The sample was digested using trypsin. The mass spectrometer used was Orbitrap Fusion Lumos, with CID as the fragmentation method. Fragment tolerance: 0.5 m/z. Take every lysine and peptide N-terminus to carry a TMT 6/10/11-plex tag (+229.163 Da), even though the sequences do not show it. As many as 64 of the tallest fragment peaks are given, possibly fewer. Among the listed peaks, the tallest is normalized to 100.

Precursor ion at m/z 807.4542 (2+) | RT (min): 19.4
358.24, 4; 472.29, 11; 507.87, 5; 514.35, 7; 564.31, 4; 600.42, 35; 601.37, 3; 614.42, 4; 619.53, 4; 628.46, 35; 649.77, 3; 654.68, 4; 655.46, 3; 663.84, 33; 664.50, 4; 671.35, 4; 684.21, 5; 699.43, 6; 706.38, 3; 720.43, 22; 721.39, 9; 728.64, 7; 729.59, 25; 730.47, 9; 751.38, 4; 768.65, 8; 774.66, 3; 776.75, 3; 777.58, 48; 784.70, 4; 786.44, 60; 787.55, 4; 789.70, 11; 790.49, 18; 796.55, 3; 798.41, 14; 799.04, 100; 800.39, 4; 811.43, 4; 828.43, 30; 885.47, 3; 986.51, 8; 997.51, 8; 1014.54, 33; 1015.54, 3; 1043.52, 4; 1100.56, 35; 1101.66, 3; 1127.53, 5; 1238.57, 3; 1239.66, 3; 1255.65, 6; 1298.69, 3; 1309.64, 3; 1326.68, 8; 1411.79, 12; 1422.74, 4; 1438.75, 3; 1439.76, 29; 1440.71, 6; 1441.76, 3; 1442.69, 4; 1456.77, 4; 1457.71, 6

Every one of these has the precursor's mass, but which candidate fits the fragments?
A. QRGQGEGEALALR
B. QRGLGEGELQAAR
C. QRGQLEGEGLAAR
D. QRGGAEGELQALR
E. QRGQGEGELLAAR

D
Matched b and y ions: 14 for A, 9 for B, 11 for C, 21 for D and 11 for E.

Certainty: confident, 99%
Explained peaks:
ion	m/z
y7	786.44
y11	1100.56
y5	600.42
b4	628.46
b8	1014.54
b11^2	663.84
b6	828.43
b12	1439.76
y6	729.59
b12^2	720.43
prec-H2O^2	798.41
a12	1411.79
y6+i	730.47
y9	986.51
b8-NH3	997.51
b11	1326.68
b2	514.35
b12+i	1440.71
b5	699.43
b10	1255.65
b9	1127.53
a5	671.35
b1	358.24
y7+i	787.55
b12-NH3	1422.74
y10	1043.52
b6-NH3	811.43
y11+i	1101.66
b7	885.47
y5+i	601.37
y12-NH3	1239.66
b11-NH3	1309.64
b8+i	1015.54
a11	1298.69